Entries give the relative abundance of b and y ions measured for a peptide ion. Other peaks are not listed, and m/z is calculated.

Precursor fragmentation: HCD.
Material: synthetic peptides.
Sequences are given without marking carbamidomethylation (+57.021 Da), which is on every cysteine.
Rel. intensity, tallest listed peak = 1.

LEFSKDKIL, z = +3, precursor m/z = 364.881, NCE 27
132.102;0.95 = y1+,243.134;0.36 = b2+,245.186;0.22 = y2+,308.705;0.06 = y5++,352.221;0.22 = y6++,373.281;0.12 = y3+,424.729;0.22 = b7++,425.755;0.67 = y7++,481.271;1.00 = b8++,488.308;0.24 = y4+,
490.277;0.56 = y8++,616.403;0.21 = y5+,703.435;0.56 = y6+,848.451;0.23 = b7+,850.503;0.04 = y7+

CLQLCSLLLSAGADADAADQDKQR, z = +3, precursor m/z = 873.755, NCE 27
175.119;0.27 = y1+,274.122;0.54 = b2+,402.181;0.73 = b3+,431.272;0.12 = y3+,515.265;0.15 = b4+,674.358;0.15 = y5+,680.808;0.14 = y13++,716.327;0.10 = y14++,759.843;0.35 = y15++,762.327;0.12 = b6+,
789.385;0.11 = y6+,816.385;0.46 = y16++,860.422;0.27 = y7+,872.927;0.33 = y17++,929.469;0.21 = y18++,931.459;0.11 = y8+,972.985;0.63 = y19++,988.495;0.12 = b8+,1046.486;0.13 = y9+,1053.000;1.00 = y20++,
1101.579;0.08 = b9+,1109.542;0.82 = y21++,1117.523;0.10 = y10+,1173.571;0.74 = y22++,1232.550;0.10 = y11+,1360.609;0.19 = y13+,1431.646;0.09 = y14+,1518.678;0.12 = y15+

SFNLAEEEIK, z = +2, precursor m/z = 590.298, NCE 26
147.113;0.08 = y1+,235.108;0.34 = b2+,260.197;0.08 = y2+,349.151;0.37 = b3+,389.239;0.04 = y3+,416.227;0.02 = y7++,462.235;0.12 = b4+,473.248;0.05 = y8++,518.282;0.10 = y4+,533.272;0.03 = b5+,
546.782;0.02 = y9++,647.325;0.32 = y5+,662.314;0.01 = b6+,718.362;1.00 = y6+,831.446;0.40 = y7+,945.489;0.93 = y8+